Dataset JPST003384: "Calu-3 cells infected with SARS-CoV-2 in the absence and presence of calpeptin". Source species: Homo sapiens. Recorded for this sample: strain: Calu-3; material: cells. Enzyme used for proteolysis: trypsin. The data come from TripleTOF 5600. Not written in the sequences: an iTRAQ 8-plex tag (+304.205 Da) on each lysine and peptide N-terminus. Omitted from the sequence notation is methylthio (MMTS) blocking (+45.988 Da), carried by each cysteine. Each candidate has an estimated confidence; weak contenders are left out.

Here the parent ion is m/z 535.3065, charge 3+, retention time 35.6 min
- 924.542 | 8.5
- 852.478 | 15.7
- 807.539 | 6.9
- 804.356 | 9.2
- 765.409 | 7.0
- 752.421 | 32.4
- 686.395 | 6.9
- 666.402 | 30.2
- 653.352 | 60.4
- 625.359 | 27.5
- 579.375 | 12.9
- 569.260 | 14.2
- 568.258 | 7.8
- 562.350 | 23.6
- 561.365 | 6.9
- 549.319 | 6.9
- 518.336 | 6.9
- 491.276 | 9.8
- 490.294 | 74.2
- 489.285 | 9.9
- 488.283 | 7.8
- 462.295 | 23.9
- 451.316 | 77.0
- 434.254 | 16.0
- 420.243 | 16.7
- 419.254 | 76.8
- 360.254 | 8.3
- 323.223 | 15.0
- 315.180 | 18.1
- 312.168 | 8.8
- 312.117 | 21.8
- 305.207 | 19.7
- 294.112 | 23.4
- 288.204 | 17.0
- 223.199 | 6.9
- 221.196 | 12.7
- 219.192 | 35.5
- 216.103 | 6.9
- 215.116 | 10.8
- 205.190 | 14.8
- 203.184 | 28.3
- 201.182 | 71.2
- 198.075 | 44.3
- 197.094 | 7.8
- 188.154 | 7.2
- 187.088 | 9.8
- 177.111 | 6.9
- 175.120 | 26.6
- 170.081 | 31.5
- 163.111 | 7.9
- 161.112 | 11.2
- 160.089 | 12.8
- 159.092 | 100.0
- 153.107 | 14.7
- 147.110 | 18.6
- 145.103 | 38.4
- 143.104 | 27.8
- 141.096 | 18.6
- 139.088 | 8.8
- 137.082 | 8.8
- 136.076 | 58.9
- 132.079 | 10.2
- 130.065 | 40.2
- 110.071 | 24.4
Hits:
1. NAYVWSQK (0.99)
Chemical formula: C60[13C]14H114N18[15N]2O19
Theoretical neutral mass: 1602.8980 Da
Matched intensity: 43%
Bond coverage: 7 of 7
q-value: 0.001
Precursor neutral mass: 1602.898 Da
Order not shown by the fragments: none
Annotation: 136.076 -> immonium Y, 159.092 -> immonium W, 419.254 -> b1, 451.316 -> y1, 462.295 -> a2, 490.294 -> b2, 561.365 -> y2-H2O, 562.350 -> y2-NH3, 579.375 -> y2, 625.359 -> a3, 653.352 -> b3, 666.402 -> y3, 752.421 -> b4, 852.478 -> y4